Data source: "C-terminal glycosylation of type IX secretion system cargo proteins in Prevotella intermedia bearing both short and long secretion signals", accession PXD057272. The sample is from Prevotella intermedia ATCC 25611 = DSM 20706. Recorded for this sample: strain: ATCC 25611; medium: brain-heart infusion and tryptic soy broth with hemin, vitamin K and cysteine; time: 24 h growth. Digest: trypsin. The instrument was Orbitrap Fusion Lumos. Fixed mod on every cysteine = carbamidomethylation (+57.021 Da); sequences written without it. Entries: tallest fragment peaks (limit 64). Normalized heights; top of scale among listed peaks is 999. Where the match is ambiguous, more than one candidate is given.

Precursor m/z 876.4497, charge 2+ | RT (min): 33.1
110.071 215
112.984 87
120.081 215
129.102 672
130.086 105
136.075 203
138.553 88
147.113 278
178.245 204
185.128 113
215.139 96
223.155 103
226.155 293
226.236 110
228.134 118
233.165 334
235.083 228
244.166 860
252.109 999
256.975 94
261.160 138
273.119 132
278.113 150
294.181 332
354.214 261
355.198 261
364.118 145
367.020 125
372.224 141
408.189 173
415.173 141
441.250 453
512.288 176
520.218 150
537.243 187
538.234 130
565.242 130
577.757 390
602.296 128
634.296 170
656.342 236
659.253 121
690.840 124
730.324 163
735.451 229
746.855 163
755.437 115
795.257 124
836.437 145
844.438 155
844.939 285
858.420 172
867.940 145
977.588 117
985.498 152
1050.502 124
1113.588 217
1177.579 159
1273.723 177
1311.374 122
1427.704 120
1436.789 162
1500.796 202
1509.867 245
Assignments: {"y1": 147.113, "y2": 244.166, "y3": 372.224, "y6": 735.451, "y12": 1500.796, "b2": 252.109, "b3": 415.173, "b9(2+)": 577.757, "b10(2+)": 634.296, "b11(2+)": 690.840, "y1-H2O": 129.102, "y1-NH3": 130.086, "y2-H2O": 226.155, "y3-H2O": 354.214, "y3-NH3": 355.198, "y11-CH4SO": 1273.723, "y12-CH4SO": 1436.789, "b2-NH3": 235.083, "prec-NH3(2+)": 867.940, "Imm-H": 110.071, "Imm-Y": 136.075}
Top hit: NHYNEM(ox)LVHLLQPK
Posterior probability: 99%
Modified residues: oxidation on M6 | Precursor neutral mass: 1750.885 Da